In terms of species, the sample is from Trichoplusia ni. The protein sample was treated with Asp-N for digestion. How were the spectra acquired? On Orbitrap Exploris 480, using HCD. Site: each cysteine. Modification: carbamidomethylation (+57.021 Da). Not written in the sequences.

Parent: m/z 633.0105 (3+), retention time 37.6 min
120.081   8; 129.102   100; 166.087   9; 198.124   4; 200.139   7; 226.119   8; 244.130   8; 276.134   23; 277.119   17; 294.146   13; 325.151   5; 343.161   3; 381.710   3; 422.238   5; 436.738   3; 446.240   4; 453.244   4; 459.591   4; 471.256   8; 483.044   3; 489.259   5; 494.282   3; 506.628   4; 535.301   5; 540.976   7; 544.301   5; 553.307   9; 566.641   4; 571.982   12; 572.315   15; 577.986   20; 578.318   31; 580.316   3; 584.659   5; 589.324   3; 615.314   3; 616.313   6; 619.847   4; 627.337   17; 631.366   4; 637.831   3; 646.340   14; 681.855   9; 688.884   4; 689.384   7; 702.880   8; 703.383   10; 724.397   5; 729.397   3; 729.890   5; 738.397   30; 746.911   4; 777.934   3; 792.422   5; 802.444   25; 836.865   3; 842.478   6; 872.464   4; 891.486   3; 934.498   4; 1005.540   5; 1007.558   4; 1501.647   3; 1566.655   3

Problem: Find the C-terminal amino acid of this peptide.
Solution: Phenylalanine, symbol F.

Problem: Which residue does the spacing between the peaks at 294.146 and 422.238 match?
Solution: Gap of 128.092 observed, consistent with residue mass 128.095 for lysine (K).

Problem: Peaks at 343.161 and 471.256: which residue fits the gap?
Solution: The step is 128.095; lysine (K) has residue mass 128.095 and matches it.

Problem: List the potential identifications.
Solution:
1. [+42.0106]-GDKKYKQSKADIAKQF, 0.99

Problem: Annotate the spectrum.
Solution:
166.087,y1
294.146,y2
422.238,y3
792.422,y7
1007.558,y9
777.934,y13++
343.161,b3
471.256,b4
381.710,b6++
489.259,b8++
553.307,b9++
646.340,b11++
702.880,b12++
738.397,b13++
802.444,b14++
276.134,y2-H2O
277.119,y2-NH3
589.324,y5-NH3
703.383,y6-H2O
325.151,b3-H2O
453.244,b4-H2O
616.313,b5-H2O
872.464,b7-H2O
436.738,b7-H2O++
544.301,b9-H2O++
580.316,b10-NH3++
637.831,b11-NH3++
729.397,b13-H2O++
729.890,b13-NH3++
627.337,parent-NH3+++
200.139,KA internal
244.130,DK internal
120.081,imm F